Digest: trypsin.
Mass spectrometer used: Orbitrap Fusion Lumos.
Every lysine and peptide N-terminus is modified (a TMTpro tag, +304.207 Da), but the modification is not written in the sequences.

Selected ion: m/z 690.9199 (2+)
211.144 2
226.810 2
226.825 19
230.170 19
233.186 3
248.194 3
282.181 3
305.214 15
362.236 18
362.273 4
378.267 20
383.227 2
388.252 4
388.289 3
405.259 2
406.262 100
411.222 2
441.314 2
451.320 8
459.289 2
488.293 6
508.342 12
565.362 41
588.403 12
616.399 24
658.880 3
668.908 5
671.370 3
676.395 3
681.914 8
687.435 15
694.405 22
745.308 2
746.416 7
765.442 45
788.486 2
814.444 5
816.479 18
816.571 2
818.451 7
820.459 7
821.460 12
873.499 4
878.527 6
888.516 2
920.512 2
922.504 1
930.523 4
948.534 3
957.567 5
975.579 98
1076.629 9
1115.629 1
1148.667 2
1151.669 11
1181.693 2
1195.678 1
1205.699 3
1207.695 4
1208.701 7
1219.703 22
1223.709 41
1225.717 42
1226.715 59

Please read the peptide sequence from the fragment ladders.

Precursor: m/z 690.9199; charge: 2+; neutral mass: 1379.825 Da.

The y ions, taken from the C-terminus, build up from water plus a proton (19.018):
y1 451.320: +432.302 = K(+304.21)
y2 508.342: +57.022 = G
y3 565.362: +57.020 = G
y4 694.405: +129.043 = E
y5 765.442: +71.037 = A
y6 878.527: +113.085 = L/I
y7 975.579: +97.052 = P
The gap from the last y ion to the whole peptide (MH+) is 405.25, which corresponds to T with the terminal +304.21

In the b series, reading runs from the N-terminus and begins at a proton (1.007):
b1 406.262: +405.255 = T with the terminal +304.21
b3 616.399: +210.137 = maybe L/I + P; order not shown
b4 687.435: +71.036 = A
b5 816.479: +129.044 = E
b6 873.499: +57.020 = G
b7 930.523: +57.024 = G
Beyond the last b ion, up to the whole peptide (MH+, less water): 432.30 = K(+304.21)

TPIAEGGK is the matched peptide, and its calculated mass is 1379.827 Da. The masses do not tell L from I, so that choice is not read from the ladders.

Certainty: 99%
Peak identities: 211.14 (int(PI)), 282.18 (int(PIA)), 305.21 (cleaved tag), 378.27 (a1), 383.23 (y5^2), 406.26 (b1), 411.22 (int(PIAE)), 451.32 (y1), 488.29 (y7^2), 508.34 (y2), 565.36 (y3), 588.40 (a3), 616.40 (b3), 676.40 (y4-H2O), 681.91 (parent-H2O^2), 687.44 (b4), 694.41 (y4), 765.44 (y5), 788.49 (a5), 816.48 (b5), 873.50 (b6), 878.53 (y6), 930.52 (b7), 957.57 (y7-H2O), 975.58 (y7)